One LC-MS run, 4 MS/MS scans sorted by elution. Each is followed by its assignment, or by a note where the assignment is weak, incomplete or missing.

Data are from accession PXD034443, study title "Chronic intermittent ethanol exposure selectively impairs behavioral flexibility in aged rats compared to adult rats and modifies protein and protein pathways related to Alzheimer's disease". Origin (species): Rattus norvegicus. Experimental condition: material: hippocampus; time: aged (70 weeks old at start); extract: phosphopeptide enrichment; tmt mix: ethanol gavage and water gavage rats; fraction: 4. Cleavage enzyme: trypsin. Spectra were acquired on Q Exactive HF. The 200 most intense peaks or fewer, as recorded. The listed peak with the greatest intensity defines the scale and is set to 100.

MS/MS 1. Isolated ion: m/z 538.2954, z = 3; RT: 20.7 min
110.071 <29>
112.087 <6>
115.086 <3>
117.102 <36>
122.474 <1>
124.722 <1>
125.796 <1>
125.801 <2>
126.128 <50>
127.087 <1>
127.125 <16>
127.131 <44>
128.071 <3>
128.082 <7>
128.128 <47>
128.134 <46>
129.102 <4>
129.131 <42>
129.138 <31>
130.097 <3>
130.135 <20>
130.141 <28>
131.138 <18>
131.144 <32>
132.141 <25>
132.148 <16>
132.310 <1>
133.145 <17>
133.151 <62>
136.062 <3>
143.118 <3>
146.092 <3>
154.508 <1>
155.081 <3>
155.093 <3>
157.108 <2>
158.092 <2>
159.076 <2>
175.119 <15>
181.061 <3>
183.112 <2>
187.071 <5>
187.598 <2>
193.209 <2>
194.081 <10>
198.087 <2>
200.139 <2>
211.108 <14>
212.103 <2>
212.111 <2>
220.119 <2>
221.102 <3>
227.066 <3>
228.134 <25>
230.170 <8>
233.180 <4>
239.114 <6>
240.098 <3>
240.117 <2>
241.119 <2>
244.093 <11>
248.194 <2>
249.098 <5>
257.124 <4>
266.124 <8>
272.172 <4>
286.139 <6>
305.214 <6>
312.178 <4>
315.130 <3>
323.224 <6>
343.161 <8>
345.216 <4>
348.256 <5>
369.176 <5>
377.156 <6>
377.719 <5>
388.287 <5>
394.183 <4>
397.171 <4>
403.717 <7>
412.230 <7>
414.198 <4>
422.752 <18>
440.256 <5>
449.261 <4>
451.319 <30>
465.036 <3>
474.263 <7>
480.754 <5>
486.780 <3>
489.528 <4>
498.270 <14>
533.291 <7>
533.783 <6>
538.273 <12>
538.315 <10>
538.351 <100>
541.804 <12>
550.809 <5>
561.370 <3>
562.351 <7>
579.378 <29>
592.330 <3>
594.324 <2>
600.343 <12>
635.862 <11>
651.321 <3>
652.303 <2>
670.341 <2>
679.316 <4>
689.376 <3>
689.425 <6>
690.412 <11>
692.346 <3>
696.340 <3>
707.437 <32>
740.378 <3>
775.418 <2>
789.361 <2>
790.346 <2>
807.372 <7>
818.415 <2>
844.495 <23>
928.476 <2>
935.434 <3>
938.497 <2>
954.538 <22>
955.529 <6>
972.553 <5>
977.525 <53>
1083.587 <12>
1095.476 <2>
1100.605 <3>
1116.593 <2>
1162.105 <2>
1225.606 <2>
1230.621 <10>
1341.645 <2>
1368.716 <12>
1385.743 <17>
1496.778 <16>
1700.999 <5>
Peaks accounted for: 133.151 -> reporter, 126.128 -> reporter, 128.128 -> reporter, 128.134 -> reporter, 127.131 -> reporter, 129.131 -> reporter, 707.437 -> y3, 131.144 -> reporter, 129.138 -> reporter, 451.319 -> y1, 579.378 -> y2, 110.071 -> Imm-H, 130.141 -> reporter, 132.141 -> reporter, 228.134 -> b2, 844.495 -> y4, 130.135 -> reporter, 131.138 -> reporter, 422.752 -> y4^2+, 1385.743 -> y9, 133.145 -> reporter, 132.148 -> reporter, 127.125 -> reporter, 1496.778 -> y10-NH3, 211.108 -> b2-NH3, 1368.716 -> y9-NH3, 1083.587 -> y6-NH3, 600.343 -> y7^2+, 690.412 -> y3-NH3, 635.862 -> y8^2+, 244.093 -> QD internal, 343.161 -> b3, 266.124 -> QH internal, 562.351 -> y2-NH3, 286.139 -> DAV internal, 955.529 -> y5-NH3, 689.425 -> y3-H2O, 305.214 -> tag ion, 550.809 -> y6^2+, 187.071 -> DA internal, 972.553 -> y5, 394.183 -> QQH internal, 257.124 -> QQ internal, 414.198 -> b4, 397.171 -> b4-NH3, 315.130 -> QDA internal, 486.780 -> y5^2+, 561.370 -> y2-H2O, 1100.605 -> y6, 159.076 -> DA-CO internal, 200.139 -> a2, 212.111 -> b2-NH3 isotope
Assignment: VQDAVQQHQQK[+304.2071]
Probability correct: 99%
Cleavages seen: 9 of 10

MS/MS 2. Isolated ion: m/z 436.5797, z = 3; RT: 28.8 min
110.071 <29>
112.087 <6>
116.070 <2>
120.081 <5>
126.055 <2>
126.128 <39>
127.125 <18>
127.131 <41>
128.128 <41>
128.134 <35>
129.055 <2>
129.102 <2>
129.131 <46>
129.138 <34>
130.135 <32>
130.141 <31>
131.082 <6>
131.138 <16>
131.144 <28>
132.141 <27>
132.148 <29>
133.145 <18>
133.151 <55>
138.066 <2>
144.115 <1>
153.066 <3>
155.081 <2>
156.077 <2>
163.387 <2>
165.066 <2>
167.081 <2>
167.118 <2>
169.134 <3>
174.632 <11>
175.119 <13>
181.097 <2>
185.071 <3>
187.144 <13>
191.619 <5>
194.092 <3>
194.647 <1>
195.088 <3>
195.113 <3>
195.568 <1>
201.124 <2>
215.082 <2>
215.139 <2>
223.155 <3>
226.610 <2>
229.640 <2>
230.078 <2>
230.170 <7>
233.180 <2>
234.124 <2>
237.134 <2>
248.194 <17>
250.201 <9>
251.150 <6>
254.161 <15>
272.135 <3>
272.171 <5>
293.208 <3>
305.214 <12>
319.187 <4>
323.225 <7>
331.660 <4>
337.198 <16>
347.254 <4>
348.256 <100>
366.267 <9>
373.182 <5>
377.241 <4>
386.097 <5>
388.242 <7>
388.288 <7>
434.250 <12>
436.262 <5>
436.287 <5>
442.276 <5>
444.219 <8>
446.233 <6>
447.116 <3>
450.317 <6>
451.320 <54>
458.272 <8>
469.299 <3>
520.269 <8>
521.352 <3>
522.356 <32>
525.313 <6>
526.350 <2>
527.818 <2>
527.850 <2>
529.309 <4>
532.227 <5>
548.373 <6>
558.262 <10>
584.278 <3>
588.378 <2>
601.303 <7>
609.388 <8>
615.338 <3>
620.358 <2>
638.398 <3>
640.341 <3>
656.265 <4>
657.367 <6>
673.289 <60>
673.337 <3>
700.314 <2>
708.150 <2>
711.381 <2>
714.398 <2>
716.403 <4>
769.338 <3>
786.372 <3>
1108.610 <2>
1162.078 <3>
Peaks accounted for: 673.289 -> b6, 133.151 -> reporter, 451.320 -> y1, 129.131 -> reporter, 127.131 -> reporter, 128.128 -> reporter, 126.128 -> reporter, 128.134 -> reporter, 129.138 -> reporter, 130.135 -> reporter, 522.356 -> y2, 130.141 -> reporter, 132.148 -> reporter, 131.144 -> reporter, 132.141 -> reporter, 133.145 -> reporter, 127.125 -> reporter, 131.138 -> reporter, 305.214 -> tag ion, 558.262 -> b5, 444.219 -> b4, 112.087 -> Imm-R-NH3, 373.182 -> b3, 656.265 -> b6-NH3, 786.372 -> b7, 272.135 -> b2
Assignment: RDTANDLAK[+304.2071]
Probability correct: 99%
Cleavages seen: 7 of 8

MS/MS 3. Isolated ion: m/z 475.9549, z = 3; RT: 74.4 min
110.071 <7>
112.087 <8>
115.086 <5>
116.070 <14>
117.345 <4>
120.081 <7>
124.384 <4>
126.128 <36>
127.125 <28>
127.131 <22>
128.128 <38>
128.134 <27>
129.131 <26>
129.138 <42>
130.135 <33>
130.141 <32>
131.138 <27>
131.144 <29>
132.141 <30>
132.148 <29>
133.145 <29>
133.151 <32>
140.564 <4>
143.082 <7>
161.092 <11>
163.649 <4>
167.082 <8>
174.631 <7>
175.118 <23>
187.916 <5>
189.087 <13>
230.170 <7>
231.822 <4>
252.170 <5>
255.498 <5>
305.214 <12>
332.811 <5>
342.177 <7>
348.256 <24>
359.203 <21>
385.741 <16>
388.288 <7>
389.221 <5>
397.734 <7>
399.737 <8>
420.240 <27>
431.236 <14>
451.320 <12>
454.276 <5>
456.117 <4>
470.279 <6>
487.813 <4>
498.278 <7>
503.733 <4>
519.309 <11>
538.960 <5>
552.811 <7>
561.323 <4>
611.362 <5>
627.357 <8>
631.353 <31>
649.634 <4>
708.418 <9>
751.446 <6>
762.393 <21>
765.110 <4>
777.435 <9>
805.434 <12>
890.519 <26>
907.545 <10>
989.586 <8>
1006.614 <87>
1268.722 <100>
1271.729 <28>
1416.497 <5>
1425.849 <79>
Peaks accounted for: 1006.614 -> y9, 1425.849 -> precursor, 129.138 -> reporter, 128.128 -> reporter, 126.128 -> reporter, 130.135 -> reporter, 133.151 -> reporter, 130.141 -> reporter, 132.141 -> reporter, 132.148 -> reporter, 133.145 -> reporter, 131.144 -> reporter, 127.125 -> reporter, 131.138 -> reporter, 420.240 -> b1, 128.134 -> reporter, 129.131 -> reporter, 890.519 -> y8-NH3, 175.118 -> y1, 127.131 -> reporter, 359.203 -> y3, 305.214 -> tag ion, 519.309 -> b2, 907.545 -> y8, 708.418 -> y6-NH3, 777.435 -> y7-NH3, 112.087 -> Imm-R-NH3, 989.586 -> y9-NH3, 397.734 -> y7^2+, 342.177 -> y3-NH3, 498.278 -> y4-NH3, 470.279 -> precursor-NH3^3+, 611.362 -> y5-NH3, 389.221 -> y7-NH3^2+, 454.276 -> y8^2+
Assignment: [+304.2071]-DVLS[-18.0106]PLRPSR
Probability correct: 90%
Cleavages seen: 5 of 9

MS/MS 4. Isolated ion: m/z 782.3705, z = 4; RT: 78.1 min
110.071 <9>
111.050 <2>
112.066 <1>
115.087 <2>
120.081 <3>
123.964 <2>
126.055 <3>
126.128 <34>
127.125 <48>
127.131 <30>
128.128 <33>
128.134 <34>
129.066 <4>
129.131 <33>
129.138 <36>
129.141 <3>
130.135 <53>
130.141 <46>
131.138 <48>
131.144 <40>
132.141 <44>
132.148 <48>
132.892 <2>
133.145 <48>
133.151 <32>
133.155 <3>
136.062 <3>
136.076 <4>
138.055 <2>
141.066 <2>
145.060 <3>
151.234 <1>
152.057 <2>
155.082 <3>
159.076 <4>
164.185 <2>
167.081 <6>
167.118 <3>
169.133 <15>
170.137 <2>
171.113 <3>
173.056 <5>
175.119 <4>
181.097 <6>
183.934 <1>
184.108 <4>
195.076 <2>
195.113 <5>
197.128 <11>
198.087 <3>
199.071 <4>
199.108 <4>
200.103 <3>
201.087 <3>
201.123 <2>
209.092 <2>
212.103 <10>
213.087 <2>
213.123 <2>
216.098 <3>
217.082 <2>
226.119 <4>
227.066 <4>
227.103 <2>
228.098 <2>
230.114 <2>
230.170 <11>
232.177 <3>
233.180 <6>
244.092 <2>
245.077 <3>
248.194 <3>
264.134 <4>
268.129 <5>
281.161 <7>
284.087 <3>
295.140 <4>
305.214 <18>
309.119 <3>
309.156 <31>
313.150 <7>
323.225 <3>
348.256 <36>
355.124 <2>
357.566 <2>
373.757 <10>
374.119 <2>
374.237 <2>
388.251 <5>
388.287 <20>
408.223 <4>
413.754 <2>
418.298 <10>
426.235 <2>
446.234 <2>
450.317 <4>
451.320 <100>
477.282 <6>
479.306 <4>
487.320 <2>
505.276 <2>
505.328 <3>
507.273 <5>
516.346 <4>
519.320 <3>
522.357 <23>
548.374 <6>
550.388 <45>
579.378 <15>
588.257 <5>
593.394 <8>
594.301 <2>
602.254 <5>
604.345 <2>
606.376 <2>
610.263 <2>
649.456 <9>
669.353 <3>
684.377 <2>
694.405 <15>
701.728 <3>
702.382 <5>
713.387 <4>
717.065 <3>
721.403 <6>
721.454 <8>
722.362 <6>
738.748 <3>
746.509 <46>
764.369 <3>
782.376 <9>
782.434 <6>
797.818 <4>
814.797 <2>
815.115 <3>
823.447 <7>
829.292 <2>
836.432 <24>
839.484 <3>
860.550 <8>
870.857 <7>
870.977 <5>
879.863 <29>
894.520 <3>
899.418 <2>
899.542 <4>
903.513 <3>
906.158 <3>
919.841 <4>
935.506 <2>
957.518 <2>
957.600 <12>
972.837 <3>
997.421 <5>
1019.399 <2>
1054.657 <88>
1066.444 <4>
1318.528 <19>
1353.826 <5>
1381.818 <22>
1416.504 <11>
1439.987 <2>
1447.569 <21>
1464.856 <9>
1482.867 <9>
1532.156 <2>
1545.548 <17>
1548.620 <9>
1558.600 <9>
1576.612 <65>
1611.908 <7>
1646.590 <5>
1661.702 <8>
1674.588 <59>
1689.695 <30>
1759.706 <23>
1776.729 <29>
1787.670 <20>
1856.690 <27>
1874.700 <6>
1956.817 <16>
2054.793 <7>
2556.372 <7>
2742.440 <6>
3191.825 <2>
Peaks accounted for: 451.320 -> y1, 1054.657 -> y7, 1576.612 -> b11-H3PO4, 1674.588 -> b11, 130.135 -> reporter, 133.145 -> reporter, 127.125 -> reporter, 132.148 -> reporter, 131.138 -> reporter, 130.141 -> reporter, 746.509 -> y4, 550.388 -> y2, 132.141 -> reporter, 131.144 -> reporter, 129.138 -> reporter, 128.134 -> reporter, 126.128 -> reporter, 128.128 -> reporter, 129.131 -> reporter, 133.151 -> reporter, 309.156 -> PPN internal, 1689.695 -> b12-H3PO4, 127.131 -> reporter, 1776.729 -> b13-H3PO4, 1856.690 -> b13-H2O, 1447.569 -> b10-H3PO4, 1787.670 -> b12, 1318.528 -> b9-H3PO4, 305.214 -> tag ion, 1545.548 -> b10, 169.133 -> PV-CO internal, 957.600 -> y6, 1416.504 -> b9, 197.128 -> PV internal, 373.757 -> y4^2+, 212.103 -> PN internal, 649.456 -> y3, 110.071 -> Imm-H, 860.550 -> y5, 2054.793 -> b15-H2O, 1874.700 -> b13, 181.097 -> PT-H2O internal, 1646.590 -> a11, 602.254 -> b8-H3PO4^2+, 195.113 -> PP internal, 479.306 -> y6^2+, 1066.444 -> b7-H3PO4, 184.108 -> PN-CO internal, 408.223 -> PNPV internal, 199.108 -> PT internal, 227.066 -> DE-H2O internal, 171.113 -> PT-CO internal, 245.077 -> DE internal, 216.098 -> SQ internal, 198.087 -> SQ-H2O internal, 167.118 -> PP-CO internal, 129.141 -> reporter, 519.320 -> y7-NH3^2+, 133.155 -> reporter, 829.292 -> b11-NH3^2+, 201.123 -> IS internal, 604.345 -> PPNPVV internal, 505.276 -> PPNPV internal, 170.137 -> PV-CO internal isotope, 217.082 -> DE-CO internal, 374.119 -> DEE internal
Assignment: [+304.2071]-S[+79.9663]N[+0.9840]SQC[+57.0215]DSHDEEISPTPPNPVVK[+304.2071]
Probability correct: 75%
Alternatives: [+304.2071]-S[+79.9663]NSQ[+0.9840]C[+57.0215]DSHDEEISPTPPNPVVK[+304.2071] (15%)